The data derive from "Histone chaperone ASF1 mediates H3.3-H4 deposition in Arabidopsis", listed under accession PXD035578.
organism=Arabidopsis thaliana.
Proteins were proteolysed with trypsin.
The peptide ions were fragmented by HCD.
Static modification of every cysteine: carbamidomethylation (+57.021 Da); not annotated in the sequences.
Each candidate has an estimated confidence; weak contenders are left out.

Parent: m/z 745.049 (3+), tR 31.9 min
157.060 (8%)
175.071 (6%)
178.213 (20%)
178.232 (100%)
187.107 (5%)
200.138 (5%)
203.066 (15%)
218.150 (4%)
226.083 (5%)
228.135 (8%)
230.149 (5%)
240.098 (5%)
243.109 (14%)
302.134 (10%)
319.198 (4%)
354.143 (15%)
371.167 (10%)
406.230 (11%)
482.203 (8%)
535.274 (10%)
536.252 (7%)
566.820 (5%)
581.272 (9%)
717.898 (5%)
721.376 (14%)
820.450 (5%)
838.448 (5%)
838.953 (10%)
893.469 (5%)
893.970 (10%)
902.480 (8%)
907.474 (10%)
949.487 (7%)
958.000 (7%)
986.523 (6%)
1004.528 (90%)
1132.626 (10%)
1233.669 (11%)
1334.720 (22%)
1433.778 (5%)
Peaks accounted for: 1004.528 y10; 1334.720 y13; 203.066 b2; 721.376 y7; 243.109 internal QN; 1233.669 y12; 406.230 y4; 893.970 y17-17^2; 1132.626 y11; 371.167 internal QQN; 302.134 b3; 838.953 y16^2 iso1; 907.474 y9; 535.274 y5; 228.135 internal VQ; 902.480 y17^2; 958.000 y18-17^2; 175.071 a2; 986.523 y10-18; 893.469 y17-18^2; 838.448 y16^2; 200.138 y2-18; 820.450 y8; 1433.778 y14; 230.149 internal TK; 187.107 internal SV; 566.820 y11^2; 319.198 y3; 218.150 y2
Interpretation: SDVQQNQVTTKPSVSVESTAK
Match confidence: 99%
Other possibilities: none found
Modifications: none | Chemical formula: C92H157N27O37 | Share of listed intensity explained: 64% | Bond coverage: 16 of 20 | Precursor neutral mass: 2232.125 Da | Specificity: one end was not made by the enzyme